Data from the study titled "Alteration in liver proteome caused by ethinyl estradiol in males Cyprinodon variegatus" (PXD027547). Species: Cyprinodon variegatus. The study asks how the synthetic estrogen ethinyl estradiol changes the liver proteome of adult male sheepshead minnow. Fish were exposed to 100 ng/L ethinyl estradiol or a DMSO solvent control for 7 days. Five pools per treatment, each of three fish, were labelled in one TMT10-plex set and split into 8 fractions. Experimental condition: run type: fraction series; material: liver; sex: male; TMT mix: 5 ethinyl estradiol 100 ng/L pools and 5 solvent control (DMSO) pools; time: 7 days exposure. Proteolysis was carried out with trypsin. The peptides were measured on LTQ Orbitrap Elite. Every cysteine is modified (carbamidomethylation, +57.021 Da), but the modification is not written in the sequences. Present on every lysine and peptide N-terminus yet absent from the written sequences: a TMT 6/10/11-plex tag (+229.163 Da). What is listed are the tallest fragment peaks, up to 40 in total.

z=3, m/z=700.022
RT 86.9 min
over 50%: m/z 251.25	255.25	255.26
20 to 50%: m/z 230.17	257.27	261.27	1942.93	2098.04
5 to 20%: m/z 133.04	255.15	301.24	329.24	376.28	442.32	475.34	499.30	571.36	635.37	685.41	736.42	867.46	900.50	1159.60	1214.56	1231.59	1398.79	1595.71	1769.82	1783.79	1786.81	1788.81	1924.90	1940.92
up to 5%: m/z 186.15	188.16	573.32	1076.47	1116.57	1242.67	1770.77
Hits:
#1 VLENCRDDMTCVK (0.99)
Molecular formula: C80[13C]8H150N22[15N]2O28S3
Monoisotopic mass: 2097.0423 Da
Share of listed intensity explained: 34%
Protein: Aldehyde dehydrogenase 9 family, member A1a, tandem duplicate 2 (A0A3Q2CWT6)
Neutral mass: 2097.044 Da
Peak assignments: 230.17: cleaved tag, 2098.04: p, 376.28: y1, 1231.59: b8, 329.24: b1, 301.24: a1, 571.36: b3, 635.37: y3, 736.42: y4, 442.32: b2, 1769.82: y12, 867.46: y5, 475.34: y2, 685.41: b4, 133.04: imm(C(cam)), 1214.56: b8-NH3, 1116.57: b7